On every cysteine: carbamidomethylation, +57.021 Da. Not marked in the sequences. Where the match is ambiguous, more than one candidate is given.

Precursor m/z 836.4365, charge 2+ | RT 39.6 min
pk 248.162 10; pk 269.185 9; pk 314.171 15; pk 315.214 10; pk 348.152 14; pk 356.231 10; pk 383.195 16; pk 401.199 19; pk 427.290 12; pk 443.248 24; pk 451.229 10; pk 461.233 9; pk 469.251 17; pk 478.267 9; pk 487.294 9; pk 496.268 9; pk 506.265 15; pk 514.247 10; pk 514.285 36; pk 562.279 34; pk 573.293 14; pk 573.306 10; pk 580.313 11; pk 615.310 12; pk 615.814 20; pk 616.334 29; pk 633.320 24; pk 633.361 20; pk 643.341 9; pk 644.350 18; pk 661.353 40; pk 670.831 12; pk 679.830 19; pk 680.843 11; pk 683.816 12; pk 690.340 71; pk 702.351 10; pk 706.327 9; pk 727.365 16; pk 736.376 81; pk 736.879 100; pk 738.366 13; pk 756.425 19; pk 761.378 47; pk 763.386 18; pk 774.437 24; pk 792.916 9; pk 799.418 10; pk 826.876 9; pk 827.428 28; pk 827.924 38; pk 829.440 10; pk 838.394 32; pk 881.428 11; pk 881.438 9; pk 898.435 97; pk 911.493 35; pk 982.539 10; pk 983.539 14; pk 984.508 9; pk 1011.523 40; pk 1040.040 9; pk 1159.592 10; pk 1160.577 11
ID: SILEAFIHAGAANETK
Estimated confidence: 0.99
Modified residues: none
Theoretical neutral mass: 1670.8628 Da
Explained intensity: 70%
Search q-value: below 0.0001
Ions assigned:
736.879  y14^2+ 13C
898.435  y9
736.376  y14^2+
690.340  y7
761.378  y8
661.353  b6
1011.523  y10
827.924  p-NH3^2+
514.285  b5
911.493  b8
562.279  y5
827.428  p-H2O^2+
774.437  b7
633.320  y6
443.248  b4
633.361  a6
756.425  b7-H2O
679.830  y13^2+
763.386  b15^2+
469.251  internal AFIH
727.365  y14-H2O^2+
506.265  y10^2+
314.171  internal LEA
348.152  internal EAF
670.831  y13-H2O^2+
615.310  y12^2+
982.539  b9
248.162  y2
643.341  b6-H2O
792.916  y15^2+
496.268  b5-H2O

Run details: In terms of species, the sample is from Flavobacterium sp. F52. Recorded for this sample: strain: DSM2064 (UW101); material: whole cells; medium: minimal A medium with xyloglucan. Protease: trypsin. MS instrument: Orbitrap Fusion.